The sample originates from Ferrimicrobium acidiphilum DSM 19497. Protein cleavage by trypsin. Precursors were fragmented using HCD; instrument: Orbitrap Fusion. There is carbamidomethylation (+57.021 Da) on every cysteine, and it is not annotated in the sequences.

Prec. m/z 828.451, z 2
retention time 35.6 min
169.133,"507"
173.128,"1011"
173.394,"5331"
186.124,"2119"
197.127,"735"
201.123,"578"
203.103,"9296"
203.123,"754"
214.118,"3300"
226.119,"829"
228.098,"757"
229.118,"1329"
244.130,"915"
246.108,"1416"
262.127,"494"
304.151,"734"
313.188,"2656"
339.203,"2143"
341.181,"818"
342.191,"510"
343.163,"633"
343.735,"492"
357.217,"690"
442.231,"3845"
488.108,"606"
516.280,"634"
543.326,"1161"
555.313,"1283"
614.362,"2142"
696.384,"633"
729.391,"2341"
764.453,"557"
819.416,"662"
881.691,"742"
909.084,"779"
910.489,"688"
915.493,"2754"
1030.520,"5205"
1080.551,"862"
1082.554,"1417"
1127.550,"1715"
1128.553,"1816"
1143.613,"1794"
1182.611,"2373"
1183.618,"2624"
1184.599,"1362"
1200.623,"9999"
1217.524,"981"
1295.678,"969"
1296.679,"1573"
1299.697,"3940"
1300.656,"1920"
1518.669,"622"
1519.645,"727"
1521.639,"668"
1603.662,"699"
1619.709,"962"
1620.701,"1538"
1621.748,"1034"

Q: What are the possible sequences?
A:
  GVSIVGIDSVN[+0.9840]APLSAR (99%)

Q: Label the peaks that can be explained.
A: y12 1200.623; y10 1030.520; y13 1299.697; y9 915.493; y12-H2O iso1 1183.618; y12-H2O 1182.611; y7 729.391; b4-H2O 339.203; y6 614.362; y11 1143.613; y5 543.326; b3 244.130; b3-H2O 226.119; b4 357.217

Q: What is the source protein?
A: Acrylyl-CoA reductase AcuI (acuI, A0A0D8FSF4), residues 265 to 281.

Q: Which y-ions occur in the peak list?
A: y5, y6, y7, y9, y10, y11, y12 and y13.

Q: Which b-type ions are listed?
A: b3 and b4.